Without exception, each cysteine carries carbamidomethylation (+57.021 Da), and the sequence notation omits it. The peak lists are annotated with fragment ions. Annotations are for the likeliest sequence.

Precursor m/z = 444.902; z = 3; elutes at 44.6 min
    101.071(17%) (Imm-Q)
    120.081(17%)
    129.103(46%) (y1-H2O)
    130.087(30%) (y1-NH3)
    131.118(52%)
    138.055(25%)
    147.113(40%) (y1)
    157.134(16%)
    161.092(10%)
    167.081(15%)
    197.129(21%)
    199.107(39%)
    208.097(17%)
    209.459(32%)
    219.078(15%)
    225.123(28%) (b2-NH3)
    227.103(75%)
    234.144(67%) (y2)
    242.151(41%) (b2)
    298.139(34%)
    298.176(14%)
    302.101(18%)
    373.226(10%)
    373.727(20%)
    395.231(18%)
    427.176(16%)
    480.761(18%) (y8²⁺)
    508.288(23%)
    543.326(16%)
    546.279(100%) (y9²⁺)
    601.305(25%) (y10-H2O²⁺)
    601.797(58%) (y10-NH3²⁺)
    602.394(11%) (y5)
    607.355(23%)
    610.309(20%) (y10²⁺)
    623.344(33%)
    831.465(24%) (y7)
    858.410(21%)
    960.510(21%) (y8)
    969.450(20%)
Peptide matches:
  LQMENDRLVSK 99%
Mods: none | Formula: C55H97N17O19S | Theoretical neutral mass: 1331.6867 Da | Bond coverage: 7 of 10 | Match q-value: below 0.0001 | Precursor neutral mass: 1331.684 Da

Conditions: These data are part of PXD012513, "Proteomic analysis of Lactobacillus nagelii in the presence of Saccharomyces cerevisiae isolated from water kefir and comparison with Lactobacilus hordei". Sample conditions: organism: Liquorilactobacillus hordei; strain: TMW 1.1822; material: whole culture cells; treatment: none (single culture); time: 10 hour; medium: water kefir medium. Proteolysis was carried out with trypsin. Fragmentation: HCD; instrument: Q Exactive HF.